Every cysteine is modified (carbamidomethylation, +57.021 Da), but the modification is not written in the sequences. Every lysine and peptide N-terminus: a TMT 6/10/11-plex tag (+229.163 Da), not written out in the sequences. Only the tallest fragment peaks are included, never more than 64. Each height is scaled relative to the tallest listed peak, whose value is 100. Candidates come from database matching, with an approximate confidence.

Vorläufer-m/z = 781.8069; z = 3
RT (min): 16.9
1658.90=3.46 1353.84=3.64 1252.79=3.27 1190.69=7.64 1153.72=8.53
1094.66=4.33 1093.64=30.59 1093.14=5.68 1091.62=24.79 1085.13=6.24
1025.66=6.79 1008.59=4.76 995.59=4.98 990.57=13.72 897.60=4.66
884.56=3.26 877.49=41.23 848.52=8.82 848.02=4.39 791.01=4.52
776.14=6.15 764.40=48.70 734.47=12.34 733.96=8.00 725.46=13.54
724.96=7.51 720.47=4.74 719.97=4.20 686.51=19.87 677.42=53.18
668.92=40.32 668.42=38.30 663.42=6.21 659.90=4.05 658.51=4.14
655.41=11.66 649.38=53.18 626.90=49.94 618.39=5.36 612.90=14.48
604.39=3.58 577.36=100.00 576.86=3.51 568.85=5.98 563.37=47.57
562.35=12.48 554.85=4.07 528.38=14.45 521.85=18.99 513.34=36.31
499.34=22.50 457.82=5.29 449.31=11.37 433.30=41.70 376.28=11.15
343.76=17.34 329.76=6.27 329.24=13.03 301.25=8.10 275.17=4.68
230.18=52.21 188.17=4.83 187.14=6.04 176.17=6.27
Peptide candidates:
1) VKPNQQVTIIDSEGK	high
Modifications: only the fixed ones
Theoretical neutral mass: 2342.3778 Da
Error: +9.0 ppm
Explained intensity: 70%
From protein: Large ribosomal subunit assembly factor BipA (bipA, P0A3B3)
Location: 231-245
Protein's organism: Escherichia coli
Observed mass: 2342.399 Da
Peak annotations: 301.25: a1+, 329.24: b1+, 343.76: b2++, 376.28: y1+, 433.30: y2+, 449.31: b4++, 513.34: b5++, 562.35: y3+, 568.85: b6-NH3++, 577.36: b6++, 618.39: b7-NH3++, 626.90: b7++, 649.38: y4+, 658.51: a2+, 668.42: b8-H2O++, 668.92: b8-NH3++, 677.42: b8++, 686.51: b2+, 724.96: b9-H2O++, 725.46: b9-NH3++, 733.96: b9++, 734.47: b9++ iso1, 764.40: y5+, 776.14: p-NH3+++, 848.02: b11++, 848.52: b11++ iso1, 877.49: y6+, 897.60: b4+, 990.57: y7+, 1025.66: b5+, 1091.62: y8+, 1153.72: b6+, 1190.69: y9+, 1252.79: b7+, 1353.84: b8+

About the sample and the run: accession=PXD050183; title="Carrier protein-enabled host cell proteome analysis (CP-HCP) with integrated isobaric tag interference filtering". The biological source of the sample is Escherichia coli. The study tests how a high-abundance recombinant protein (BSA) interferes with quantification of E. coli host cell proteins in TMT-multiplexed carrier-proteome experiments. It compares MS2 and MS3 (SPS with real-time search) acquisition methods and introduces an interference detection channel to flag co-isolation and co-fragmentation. Enzyme: trypsin. Measured on Orbitrap Fusion (HCD).